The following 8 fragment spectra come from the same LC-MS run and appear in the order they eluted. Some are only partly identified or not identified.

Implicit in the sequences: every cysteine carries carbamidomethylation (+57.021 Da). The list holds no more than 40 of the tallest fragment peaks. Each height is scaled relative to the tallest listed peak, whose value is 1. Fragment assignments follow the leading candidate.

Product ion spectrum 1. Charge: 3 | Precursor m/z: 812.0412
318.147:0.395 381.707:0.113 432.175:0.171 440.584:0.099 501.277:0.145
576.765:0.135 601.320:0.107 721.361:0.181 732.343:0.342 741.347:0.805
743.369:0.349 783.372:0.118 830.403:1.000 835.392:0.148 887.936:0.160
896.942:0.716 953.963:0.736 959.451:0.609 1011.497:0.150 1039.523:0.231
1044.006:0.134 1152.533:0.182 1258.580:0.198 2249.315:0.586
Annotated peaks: -
Candidates: unidentified

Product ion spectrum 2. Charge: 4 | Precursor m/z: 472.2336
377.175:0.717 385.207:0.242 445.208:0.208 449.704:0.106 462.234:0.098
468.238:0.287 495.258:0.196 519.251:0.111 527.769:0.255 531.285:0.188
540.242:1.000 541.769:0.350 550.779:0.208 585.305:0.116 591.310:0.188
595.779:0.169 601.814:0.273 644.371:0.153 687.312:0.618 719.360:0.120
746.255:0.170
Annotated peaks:
- 377.18: y3
- 540.24: y4
- 687.31: y5
- 550.78: b9^2
- 468.24: b4-H2O
- 541.77: b9-H2O^2
- 591.31: b10-H2O^2
Candidates:
1. EKDISKHDFVFYSDR [high, 90%]
Modifications: none; Molecular formula: C85H124N22O27; Matched intensity: 58%; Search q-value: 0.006; Stretches of unproven order: E1-F9, S13-R15

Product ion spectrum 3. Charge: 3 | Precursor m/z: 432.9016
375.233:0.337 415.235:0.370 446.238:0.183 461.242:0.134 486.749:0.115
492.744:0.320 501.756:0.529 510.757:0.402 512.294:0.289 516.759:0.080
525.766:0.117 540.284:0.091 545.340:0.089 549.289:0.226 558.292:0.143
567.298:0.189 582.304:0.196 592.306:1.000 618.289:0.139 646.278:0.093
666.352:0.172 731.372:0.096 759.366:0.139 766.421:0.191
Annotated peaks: -
Candidates: unassigned

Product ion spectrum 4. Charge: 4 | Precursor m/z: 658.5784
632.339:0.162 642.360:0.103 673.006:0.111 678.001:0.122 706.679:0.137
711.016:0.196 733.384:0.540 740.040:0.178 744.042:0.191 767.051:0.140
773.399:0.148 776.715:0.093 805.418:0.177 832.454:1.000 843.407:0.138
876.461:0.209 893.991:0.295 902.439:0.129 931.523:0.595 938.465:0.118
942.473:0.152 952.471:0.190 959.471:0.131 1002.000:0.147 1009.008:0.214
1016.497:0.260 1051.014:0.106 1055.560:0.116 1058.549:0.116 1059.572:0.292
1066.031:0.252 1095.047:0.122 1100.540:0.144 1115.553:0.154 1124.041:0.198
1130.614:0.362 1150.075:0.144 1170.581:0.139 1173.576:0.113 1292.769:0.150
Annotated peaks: -
Candidates: no reliable match

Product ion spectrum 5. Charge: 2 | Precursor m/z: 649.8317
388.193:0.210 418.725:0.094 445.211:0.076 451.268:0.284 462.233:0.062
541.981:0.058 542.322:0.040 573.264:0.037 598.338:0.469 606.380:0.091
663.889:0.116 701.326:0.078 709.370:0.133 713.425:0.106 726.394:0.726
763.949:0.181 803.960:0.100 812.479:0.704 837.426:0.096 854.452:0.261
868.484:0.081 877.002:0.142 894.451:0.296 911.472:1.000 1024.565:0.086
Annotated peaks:
- 451.27: y3
- 598.34: y4
- 726.39: y5
- 854.45: y6
- 911.47: y7
- 1024.57: y8
- 388.19: b3
- 445.21: b4
- 573.26: b5
- 701.33: b6
- 709.37: y5-NH3
- 837.43: y6-NH3
- 894.45: y7-NH3
- 462.23: internal YLGQ
Candidates:
1. (pyro)-QYLGQQFYLR [very high, 99%]
Modifications: cyclisation to pyroglutamate on the N-terminus; Molecular formula: C62H87N15O16; Matched intensity: 69%; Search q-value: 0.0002; Stretches of unproven order: Q1-Y2, Y8-R10

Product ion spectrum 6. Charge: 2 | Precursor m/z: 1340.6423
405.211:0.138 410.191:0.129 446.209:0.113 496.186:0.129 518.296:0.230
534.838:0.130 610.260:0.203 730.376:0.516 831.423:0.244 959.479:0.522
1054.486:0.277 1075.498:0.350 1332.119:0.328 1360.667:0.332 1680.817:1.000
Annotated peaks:
- 405.21: y3
- 518.30: y4
- 730.38: y6
- 831.42: y7
- 959.48: y8
- 1075.50: y18-NH3^2
- 446.21: internal VQSM
Candidates:
1. QAVQSMVQQAMQYIDQTPDIETR [high, 90%]
Modifications: none; Molecular formula: C112H182N32O40S2; Matched intensity: 46%; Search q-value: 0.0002; Stretches of unproven order: Q1-D15, P18-D19, E21-R23

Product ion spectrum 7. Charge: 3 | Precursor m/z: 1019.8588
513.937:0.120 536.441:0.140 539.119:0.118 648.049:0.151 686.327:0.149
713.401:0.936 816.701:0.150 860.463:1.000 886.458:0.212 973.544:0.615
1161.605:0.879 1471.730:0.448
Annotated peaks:
- 713.40: y7
- 860.46: y8
- 973.54: y9
- 1161.61: y11
- 886.46: b8
Candidates:
1. QVVSLCQAPFLLDDPNVGMIFPADAIAR [low, 60%]
2. something else [low, 40%]

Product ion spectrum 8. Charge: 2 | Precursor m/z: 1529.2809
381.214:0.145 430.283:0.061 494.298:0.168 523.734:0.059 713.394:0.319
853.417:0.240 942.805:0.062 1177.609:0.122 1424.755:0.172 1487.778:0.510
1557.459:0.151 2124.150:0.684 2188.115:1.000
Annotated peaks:
- 430.28: y4
- 713.39: y7
- 1177.61: y11
- 1487.78: y14
- 2188.12: y20
- 381.21: b4-NH3
- 494.30: b5-NH3
- 853.42: b8-NH3
Candidates:
1. QVVALCQAPFLLDDPNVGM(ox)LFPADAIAR [low, 60%]
2. something else [low, 40%]

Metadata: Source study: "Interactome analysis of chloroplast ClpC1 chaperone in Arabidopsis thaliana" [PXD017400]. This one is from Arabidopsis thaliana. Conditions of this sample: material: rosette leaf, StrepTactin affinity eluate. The proteins underwent trypsin digestion. Recorded on Q Exactive.